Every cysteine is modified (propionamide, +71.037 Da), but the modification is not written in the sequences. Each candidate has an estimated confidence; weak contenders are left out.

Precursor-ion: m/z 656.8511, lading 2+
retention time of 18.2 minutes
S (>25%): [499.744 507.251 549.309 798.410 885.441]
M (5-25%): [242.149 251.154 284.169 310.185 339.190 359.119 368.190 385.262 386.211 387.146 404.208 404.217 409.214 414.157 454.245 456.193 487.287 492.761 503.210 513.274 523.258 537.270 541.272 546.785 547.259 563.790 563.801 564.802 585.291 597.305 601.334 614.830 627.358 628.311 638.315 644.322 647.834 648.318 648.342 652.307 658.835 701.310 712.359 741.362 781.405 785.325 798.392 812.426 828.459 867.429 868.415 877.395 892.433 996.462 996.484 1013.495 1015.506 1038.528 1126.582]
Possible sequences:
#1 SVLQSGLSHQEK (prob. 0.99)
Modified residues: none; Calculated mass: 1311.6783 Da; Protein: AMP deaminase 3 (AMPD3, Q01432); Protein positions: 700-711; Organism: Homo sapiens; Order not shown by the fragments: S1-V2, G6-L7, Q10-K12
Ions assigned:
ion	m/z
y3-18	386.211
y3	404.217
y9^2	507.251
y4-18	523.258
y4	541.272
y10^2	563.801
y5	628.311
precursor-18^2	647.834
precursor-17^2	648.342
y7	798.410
y8-18	867.429
y8-17	868.415
y8	885.441
y9-17	996.484
y9	1013.495
y10	1126.582

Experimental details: The origin of the sample is Homo sapiens. Experimental condition: material: cerebral cortex; clinical group: Alzheimer disease; extract: sarkosyl-insoluble fraction. Protease for the digest: trypsin. Mass spectrometer used: timsTOF Pro.